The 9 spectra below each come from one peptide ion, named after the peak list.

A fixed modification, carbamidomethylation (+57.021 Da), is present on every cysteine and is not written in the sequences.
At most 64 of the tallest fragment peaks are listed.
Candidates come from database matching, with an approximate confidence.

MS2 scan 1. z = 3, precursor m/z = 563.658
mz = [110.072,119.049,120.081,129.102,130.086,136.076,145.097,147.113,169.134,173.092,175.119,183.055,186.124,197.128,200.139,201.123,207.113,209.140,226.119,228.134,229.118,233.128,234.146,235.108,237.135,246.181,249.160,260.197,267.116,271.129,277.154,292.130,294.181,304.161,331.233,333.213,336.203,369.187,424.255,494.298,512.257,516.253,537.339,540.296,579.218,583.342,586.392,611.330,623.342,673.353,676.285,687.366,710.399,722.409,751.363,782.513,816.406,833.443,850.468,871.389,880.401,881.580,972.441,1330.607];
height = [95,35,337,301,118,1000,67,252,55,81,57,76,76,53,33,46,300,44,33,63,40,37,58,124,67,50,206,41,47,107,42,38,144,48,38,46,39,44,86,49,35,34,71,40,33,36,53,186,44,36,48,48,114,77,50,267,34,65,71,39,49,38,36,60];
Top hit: YATATDGKVPVINIVK
Confidence: fairly high
Calculated monoisotopic mass: 1687.9509 Da
Labelled peaks: 129.10 -> y1-H2O | 130.09 -> y1-NH3 | 136.08 -> immonium Y | 147.11 -> y1 | 207.11 -> a2 | 235.11 -> b2 | 246.18 -> y2 | 424.26 -> PVIN internal | 537.34 -> PVINI internal | 586.39 -> y5 | 782.51 -> y7 | 881.58 -> y8

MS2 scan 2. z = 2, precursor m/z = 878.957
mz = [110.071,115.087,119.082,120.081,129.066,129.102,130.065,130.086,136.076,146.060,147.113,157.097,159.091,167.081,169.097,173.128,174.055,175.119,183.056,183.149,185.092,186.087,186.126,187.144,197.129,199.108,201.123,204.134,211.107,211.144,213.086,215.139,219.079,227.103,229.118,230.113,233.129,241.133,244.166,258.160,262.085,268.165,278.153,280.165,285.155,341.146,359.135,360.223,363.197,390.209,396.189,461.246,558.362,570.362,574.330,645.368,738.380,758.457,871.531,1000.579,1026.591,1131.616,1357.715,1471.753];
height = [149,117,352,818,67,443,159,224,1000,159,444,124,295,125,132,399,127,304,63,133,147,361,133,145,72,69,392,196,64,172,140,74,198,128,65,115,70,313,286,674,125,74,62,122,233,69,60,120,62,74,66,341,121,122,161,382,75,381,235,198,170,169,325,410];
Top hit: WVGGPEMELIAIATGGR
Confidence: high
Calculated monoisotopic mass: 1755.8978 Da
Labelled peaks: 159.09 -> immonium W | 175.12 -> y1 | 230.11 -> ATG internal | 258.16 -> a2 | 341.15 -> GGPE internal | 390.21 -> y4 | 461.25 -> y5 | 574.33 -> y6 | 645.37 -> y7 | 758.46 -> y8 | 871.53 -> y9 | 1000.58 -> y10 | 1131.62 -> y11 | 1357.72 -> y13 | 1471.75 -> y15

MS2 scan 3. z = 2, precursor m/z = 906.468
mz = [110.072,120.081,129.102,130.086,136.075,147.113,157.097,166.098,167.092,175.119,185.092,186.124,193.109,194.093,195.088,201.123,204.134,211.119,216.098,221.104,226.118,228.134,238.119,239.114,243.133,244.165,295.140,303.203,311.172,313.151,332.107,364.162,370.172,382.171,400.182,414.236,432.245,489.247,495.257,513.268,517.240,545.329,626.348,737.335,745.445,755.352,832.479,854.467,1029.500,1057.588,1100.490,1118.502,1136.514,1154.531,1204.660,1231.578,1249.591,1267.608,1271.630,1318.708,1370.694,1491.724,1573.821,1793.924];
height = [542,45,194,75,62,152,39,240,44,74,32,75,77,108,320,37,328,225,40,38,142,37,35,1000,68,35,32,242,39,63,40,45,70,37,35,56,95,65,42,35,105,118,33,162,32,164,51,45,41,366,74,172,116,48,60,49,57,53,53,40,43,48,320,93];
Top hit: HTPSANFPQSSILEVGK
Confidence: high
Calculated monoisotopic mass: 1810.9214 Da
Labelled peaks: 110.07 -> immonium H | 120.08 -> immonium F | 129.10 -> y1-H2O | 130.09 -> y1-NH3 | 147.11 -> y1 | 157.10 -> VG internal | 185.09 -> PS internal | 186.12 -> y2-H2O | 201.12 -> SI internal | 204.13 -> y2 | 211.12 -> a2 | 216.10 -> QS internal | 221.10 -> b2-H2O | 226.12 -> PQ internal | 239.11 -> b2 | 243.13 -> LE internal | 295.14 -> PQS-H2O internal | 303.20 -> y3 | 313.15 -> PQS internal | 370.17 -> PSAN internal | 400.18 -> PQSS internal | 414.24 -> y4-H2O | 432.25 -> y4 | 513.27 -> PQSSI internal | 517.24 -> PSANF internal | 545.33 -> y5 | 626.35 -> PQSSIL internal | 737.34 -> b7-H2O | 745.45 -> y7 | 755.35 -> b7 | 832.48 -> y8 | 1057.59 -> y10 | 1136.51 -> b11-H2O | 1154.53 -> b11 | 1204.66 -> y11 | 1249.59 -> b12-H2O | 1267.61 -> b12 | 1318.71 -> y12 | 1491.72 -> b14-H2O | 1573.82 -> y15

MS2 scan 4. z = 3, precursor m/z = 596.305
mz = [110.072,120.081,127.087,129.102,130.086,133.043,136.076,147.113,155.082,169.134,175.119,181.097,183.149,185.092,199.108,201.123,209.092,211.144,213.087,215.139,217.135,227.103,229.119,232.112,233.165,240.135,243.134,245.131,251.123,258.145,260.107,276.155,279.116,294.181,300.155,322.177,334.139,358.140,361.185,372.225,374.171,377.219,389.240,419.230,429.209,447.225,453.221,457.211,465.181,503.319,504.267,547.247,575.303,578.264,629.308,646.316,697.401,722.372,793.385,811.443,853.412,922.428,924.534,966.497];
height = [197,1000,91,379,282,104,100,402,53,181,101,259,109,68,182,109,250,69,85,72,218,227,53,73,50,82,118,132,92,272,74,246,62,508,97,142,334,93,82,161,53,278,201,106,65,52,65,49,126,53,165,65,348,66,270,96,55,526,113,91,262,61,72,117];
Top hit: FPEMVCVLNGHSGLVK
Confidence: fairly high
Calculated monoisotopic mass: 1785.8906 Da
Labelled peaks: 110.07 -> immonium H | 120.08 -> immonium F | 129.10 -> y1-H2O | 130.09 -> y1-NH3 | 133.04 -> immonium C(cam) | 147.11 -> y1 | 217.14 -> a2 | 240.14 -> SGL-H2O internal | 245.13 -> b2 | 258.15 -> SGL internal | 358.14 -> PEM internal | 374.17 -> b3 | 457.21 -> PEMV internal | 503.32 -> y5 | 697.40 -> y7 | 811.44 -> y8 | 924.53 -> y9

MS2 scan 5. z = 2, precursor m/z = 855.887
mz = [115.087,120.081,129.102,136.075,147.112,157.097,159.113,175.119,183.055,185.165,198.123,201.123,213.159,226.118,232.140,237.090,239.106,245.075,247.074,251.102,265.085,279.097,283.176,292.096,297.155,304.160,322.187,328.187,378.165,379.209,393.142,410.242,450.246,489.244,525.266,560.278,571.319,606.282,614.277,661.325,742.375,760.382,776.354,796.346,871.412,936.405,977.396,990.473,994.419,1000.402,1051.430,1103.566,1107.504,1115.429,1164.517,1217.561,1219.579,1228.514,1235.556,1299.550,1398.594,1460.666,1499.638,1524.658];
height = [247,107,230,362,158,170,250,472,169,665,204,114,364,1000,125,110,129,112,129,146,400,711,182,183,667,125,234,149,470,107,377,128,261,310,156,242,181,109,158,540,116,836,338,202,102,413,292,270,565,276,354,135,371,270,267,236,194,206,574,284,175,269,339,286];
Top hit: SVPQALDGM[Oxidation]SEEEFR
Confidence: fairly high
Calculated monoisotopic mass: 1709.7567 Da
Labelled peaks: 120.08 -> immonium F | 159.11 -> a2 | 175.12 -> y1 | 322.19 -> y2 | 796.35 -> y6 | 936.41 -> y8-CH4SO | 1000.40 -> y8 | 1051.43 -> y9-CH4SO | 1115.43 -> y9 | 1164.52 -> y10-CH4SO | 1228.51 -> y10 | 1235.56 -> y11-CH4SO | 1299.55 -> y11 | 1460.67 -> y13-CH4SO | 1524.66 -> y13

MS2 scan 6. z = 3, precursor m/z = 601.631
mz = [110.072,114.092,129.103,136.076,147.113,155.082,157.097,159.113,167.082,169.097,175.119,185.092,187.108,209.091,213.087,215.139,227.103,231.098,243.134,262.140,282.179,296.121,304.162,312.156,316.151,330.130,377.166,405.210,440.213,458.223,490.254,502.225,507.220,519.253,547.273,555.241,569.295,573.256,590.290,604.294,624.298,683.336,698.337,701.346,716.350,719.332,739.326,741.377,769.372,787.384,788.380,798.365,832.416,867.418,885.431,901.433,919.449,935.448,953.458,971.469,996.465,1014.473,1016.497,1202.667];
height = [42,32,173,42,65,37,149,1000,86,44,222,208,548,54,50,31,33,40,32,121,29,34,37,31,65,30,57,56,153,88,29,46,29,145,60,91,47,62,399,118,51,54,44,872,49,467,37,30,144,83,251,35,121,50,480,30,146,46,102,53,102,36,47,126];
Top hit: ETVKEEAPSIEANTER
Confidence: high
Calculated monoisotopic mass: 1801.8694 Da
Labelled peaks: 175.12 -> y1 | 213.09 -> b2-H2O | 231.10 -> b2 | 304.16 -> y2 | 312.16 -> b3-H2O | 330.13 -> EEA internal | 405.21 -> y3 | 458.22 -> KEEA internal | 502.23 -> y4-NH3 | 519.25 -> y4 | 569.30 -> b5-H2O | 590.29 -> y5 | 698.34 -> b6-H2O | 716.35 -> b6 | 719.33 -> y6 | 769.37 -> b7-H2O | 787.38 -> b7 | 832.42 -> y7 | 867.42 -> b8-NH3 | 901.43 -> y8-H2O | 919.45 -> y8 | 953.46 -> b9-H2O | 971.47 -> b9 | 1016.50 -> y9

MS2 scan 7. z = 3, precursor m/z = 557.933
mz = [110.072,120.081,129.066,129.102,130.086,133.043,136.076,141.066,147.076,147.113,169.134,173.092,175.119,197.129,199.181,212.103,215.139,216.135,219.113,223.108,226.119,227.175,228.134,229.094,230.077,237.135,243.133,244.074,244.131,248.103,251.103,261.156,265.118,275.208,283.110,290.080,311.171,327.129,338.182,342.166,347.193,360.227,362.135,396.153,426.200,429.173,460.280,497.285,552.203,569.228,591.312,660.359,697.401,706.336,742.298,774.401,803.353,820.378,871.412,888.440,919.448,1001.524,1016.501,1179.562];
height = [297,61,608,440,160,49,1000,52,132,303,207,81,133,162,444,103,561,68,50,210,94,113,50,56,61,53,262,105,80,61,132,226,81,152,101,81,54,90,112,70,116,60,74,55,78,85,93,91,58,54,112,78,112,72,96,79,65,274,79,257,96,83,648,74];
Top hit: LEYSYPVNDSNDKK
Confidence: high
Calculated monoisotopic mass: 1670.7788 Da
Labelled peaks: 129.10 -> y1-H2O | 130.09 -> y1-NH3 | 136.08 -> immonium Y | 147.11 -> y1 | 215.14 -> a2 | 243.13 -> b2 | 244.13 -> y4-NH3 2+ | 275.21 -> y2 | 311.17 -> PVN internal | 426.20 -> PVND internal | 591.31 -> y5 | 706.34 -> y6 | 803.35 -> y7-NH3 | 820.38 -> y7 | 919.45 -> y8 | 1016.50 -> y9 | 1179.56 -> y10

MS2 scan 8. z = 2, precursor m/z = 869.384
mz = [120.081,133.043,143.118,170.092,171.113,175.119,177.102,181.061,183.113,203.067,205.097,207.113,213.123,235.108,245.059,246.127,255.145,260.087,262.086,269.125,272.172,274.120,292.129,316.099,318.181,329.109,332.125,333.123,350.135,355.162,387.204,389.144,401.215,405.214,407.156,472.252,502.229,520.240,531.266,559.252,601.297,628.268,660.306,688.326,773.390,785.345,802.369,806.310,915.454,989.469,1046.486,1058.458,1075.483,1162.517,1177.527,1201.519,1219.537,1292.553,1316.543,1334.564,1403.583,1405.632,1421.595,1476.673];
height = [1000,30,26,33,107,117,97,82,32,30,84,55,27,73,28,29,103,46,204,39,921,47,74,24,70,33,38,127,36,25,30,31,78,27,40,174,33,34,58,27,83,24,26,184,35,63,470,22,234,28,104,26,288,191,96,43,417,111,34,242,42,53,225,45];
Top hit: NM[Oxidation]ALDMGSELENQNR
Confidence: fairly high
Calculated monoisotopic mass: 1736.7458 Da
Labelled peaks: 175.12 -> y1 | 245.06 -> b2-NH3 | 262.09 -> b2 | 269.13 -> b3-CH4SO | 316.10 -> b3-NH3 | 333.12 -> b3 | 531.27 -> y4 | 660.31 -> y5 | 773.39 -> y6 | 989.47 -> y8 | 1046.49 -> y9 | 1177.53 -> y10 | 1292.55 -> y11 | 1405.63 -> y12 | 1476.67 -> y13

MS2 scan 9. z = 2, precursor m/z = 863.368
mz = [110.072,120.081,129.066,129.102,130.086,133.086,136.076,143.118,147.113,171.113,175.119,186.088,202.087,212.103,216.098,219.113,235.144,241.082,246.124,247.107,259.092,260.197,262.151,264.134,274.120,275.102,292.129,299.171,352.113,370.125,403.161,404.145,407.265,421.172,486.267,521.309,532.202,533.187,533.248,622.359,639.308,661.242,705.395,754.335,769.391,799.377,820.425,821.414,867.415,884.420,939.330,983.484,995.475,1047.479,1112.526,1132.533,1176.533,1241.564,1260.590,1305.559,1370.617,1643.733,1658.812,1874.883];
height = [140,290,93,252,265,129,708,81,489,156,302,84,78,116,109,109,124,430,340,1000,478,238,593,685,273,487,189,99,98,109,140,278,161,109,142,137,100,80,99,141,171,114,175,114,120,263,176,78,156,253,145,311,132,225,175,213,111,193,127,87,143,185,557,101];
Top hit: QYEEEYDM[Oxidation]TNFIK
Confidence: high
Calculated monoisotopic mass: 1724.7240 Da
Labelled peaks: 120.08 -> immonium F | 129.10 -> y1-H2O | 130.09 -> y1-NH3 | 136.08 -> immonium Y | 147.11 -> y1 | 216.10 -> TN internal | 241.08 -> EE-H2O internal | 259.09 -> EE internal | 260.20 -> y2 | 264.13 -> a2 | 274.12 -> b2-H2O | 275.10 -> b2-NH3 | 292.13 -> b2 | 403.16 -> b3-H2O | 404.15 -> b3-NH3 | 407.27 -> y3 | 421.17 -> b3 | 521.31 -> y4 | 532.20 -> b4-H2O | 533.19 -> b4-NH3 | 622.36 -> y5 | 661.24 -> b5-H2O | 705.40 -> y6-CH4SO | 769.39 -> y6 | 820.43 -> y7-CH4SO | 884.42 -> y7 | 939.33 -> b7-H2O | 983.48 -> y8-CH4SO | 1047.48 -> y8 | 1112.53 -> y9-CH4SO | 1176.53 -> y9 | 1241.56 -> y10-CH4SO | 1305.56 -> y10 | 1370.62 -> y11-CH4SO

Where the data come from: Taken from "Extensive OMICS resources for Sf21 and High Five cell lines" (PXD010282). The study's record names Spodoptera frugiperda and Trichoplusia ni. Proteolysis: trypsin. Fragment m/z values are singly charged equivalents where a charge could be assigned, and as recorded otherwise.